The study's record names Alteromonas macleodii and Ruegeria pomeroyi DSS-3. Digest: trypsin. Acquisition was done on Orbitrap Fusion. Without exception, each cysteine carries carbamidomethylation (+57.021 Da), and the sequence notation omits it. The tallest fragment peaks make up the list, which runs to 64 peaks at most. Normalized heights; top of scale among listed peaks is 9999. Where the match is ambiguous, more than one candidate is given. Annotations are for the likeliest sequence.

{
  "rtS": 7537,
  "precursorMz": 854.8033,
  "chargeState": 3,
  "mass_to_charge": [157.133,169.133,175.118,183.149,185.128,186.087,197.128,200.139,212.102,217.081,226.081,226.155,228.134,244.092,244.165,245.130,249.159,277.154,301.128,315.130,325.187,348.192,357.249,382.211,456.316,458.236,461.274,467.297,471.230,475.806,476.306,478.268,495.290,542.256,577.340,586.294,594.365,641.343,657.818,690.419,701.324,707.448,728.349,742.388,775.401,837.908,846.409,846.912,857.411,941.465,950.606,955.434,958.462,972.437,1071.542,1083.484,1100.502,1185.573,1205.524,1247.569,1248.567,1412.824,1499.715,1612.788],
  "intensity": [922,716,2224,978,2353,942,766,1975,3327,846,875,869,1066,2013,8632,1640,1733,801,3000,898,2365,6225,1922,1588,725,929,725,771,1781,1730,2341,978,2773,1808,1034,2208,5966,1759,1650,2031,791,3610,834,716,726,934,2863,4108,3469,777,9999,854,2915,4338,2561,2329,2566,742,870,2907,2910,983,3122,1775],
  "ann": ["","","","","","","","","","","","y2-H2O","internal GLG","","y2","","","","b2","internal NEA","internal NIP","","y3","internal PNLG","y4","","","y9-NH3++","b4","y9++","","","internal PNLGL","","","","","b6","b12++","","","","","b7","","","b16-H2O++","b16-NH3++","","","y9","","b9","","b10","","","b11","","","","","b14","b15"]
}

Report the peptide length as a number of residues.
The peptide has 24 residues.

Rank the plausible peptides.
1. YHGLGLTSELNEANIPNLGLVIPK - confident, 99%

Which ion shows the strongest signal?
The ion at m/z 950.606 is y9, corresponding to the last 9 residues (PNLGLVIPK), charge 1+.

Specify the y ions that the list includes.
y2, y3, y4 and y9.

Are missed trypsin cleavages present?
No missed cleavages.